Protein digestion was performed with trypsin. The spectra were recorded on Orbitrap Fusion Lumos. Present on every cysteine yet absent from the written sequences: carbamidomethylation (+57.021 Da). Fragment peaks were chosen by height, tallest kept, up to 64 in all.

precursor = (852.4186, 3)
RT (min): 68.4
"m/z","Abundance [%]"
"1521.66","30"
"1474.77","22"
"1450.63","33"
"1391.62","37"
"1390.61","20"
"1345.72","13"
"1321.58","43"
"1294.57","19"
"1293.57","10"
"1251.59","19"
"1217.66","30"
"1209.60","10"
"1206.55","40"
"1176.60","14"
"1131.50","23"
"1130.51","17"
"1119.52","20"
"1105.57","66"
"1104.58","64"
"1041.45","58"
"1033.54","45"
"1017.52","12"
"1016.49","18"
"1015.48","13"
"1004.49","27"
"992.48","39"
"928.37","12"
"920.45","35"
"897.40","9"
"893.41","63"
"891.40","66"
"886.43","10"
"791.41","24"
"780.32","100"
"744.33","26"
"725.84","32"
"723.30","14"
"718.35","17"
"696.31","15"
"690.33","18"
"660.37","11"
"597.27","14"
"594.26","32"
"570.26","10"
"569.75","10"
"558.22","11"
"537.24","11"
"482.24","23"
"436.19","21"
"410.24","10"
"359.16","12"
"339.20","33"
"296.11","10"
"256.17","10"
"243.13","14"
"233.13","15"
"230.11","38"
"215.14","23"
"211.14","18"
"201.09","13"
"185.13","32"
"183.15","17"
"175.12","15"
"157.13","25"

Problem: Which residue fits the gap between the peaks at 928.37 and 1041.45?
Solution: Difference 113.08, in line with leucine or isoleucine (L/I) (residue mass 113.08).

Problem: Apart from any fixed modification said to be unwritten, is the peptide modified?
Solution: No, there is none to report.

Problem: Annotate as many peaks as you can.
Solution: 436.19: y3 +CEK, 537.24: y4 +T, 594.26: y5 +G, 723.30: y6 +E, 780.32: y7 +G, 893.41: y8 +L, 992.48: y9 +V, 1176.60: y11 +AL, 558.22: b4, 928.37: b8, 1041.45: b9 +L, 569.75: b10++ +P, 1251.59: b11 +L, 690.33: b12++ +Q, 725.84: b13++ +A, 296.11: a2, 339.20: int. PLQ, 410.24: int. PLQA, 570.26: b10++ iso1

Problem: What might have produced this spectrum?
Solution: CYPHPGSELPLQALVLGEGTCEK
Confidence: 0.99
Apparently also in the isolation window: ALAEDSDIFFDYSGR (2+, m/z 853.39): 175.12: y1, 185.13: b2, 256.17: b3, 482.24: y4, 597.27: y5, 744.33: y6, 891.40: y7, 1004.49: y8, 1119.52: y9, 1206.55: y10, 1321.58: y11, 1521.66: y13